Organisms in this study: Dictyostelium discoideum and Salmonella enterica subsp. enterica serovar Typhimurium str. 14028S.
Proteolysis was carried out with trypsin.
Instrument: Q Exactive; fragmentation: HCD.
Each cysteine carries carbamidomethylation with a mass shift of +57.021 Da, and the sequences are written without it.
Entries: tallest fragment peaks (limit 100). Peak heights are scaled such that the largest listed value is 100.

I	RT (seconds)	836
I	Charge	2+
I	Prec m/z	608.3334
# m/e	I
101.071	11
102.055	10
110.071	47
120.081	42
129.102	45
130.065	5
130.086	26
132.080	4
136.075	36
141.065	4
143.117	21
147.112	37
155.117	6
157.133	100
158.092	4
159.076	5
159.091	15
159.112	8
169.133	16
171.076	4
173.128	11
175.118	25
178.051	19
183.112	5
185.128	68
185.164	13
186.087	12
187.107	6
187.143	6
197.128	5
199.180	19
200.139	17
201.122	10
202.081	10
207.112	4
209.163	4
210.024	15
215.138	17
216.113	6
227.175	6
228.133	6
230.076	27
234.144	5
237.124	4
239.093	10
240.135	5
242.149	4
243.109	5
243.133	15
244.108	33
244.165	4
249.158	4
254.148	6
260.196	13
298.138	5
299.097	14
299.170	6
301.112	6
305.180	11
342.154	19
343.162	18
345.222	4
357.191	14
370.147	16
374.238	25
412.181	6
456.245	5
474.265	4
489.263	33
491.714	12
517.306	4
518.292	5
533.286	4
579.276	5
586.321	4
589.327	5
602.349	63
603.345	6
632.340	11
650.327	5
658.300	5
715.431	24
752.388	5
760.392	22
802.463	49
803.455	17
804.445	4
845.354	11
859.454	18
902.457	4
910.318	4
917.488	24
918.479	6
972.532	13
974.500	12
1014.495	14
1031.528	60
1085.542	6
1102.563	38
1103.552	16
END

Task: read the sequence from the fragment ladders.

At charge 2+, a precursor m/z of 608.3334 gives a neutral mass of 1214.652 Da.

Start at 19.018 (water plus a proton) and follow the y series from the C-terminus:
y1 147.112: +128.094 = K
y2 260.196: +113.084 = L/I
y3 374.238: +114.042 = N
y4 489.263: +115.025 = D
y5 602.349: +113.086 = L/I
y6 715.431: +113.082 = L/I
y7 802.463: +87.032 = S
y8 917.488: +115.025 = D
y9 1031.528: +114.040 = N
y10 1102.563: +71.035 = A
Beyond the last y ion, up to the whole peptide (MH+): 113.10 = L/I

Reading the b ions from the N-terminus, with a proton (1.007) as the start:
b2 185.128: +184.121 = a gap (could be A + L/I, in either order)
b3 299.170: +114.042 = N

Matched peptide: IANDSILDNLK. Calculated mass: 1214.651 Da. The mass differences alone cannot distinguish L from I.

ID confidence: almost certain, 99%
Fragment matches: 157.133 (a2); 185.128 (b2); 602.349 (y5); 1031.528 (y9); 802.463 (y7); 129.102 (y1-H2O); 1102.563 (y10); 147.112 (y1); 489.263 (y4); 130.086 (y1-NH3); 374.238 (y3); 715.431 (y6); 917.488 (y8); 343.162 (int LDN); 260.196 (y2); 299.170 (b3); 1085.542 (y10-NH3); 301.112 (int AND); 456.245 (int ILDN)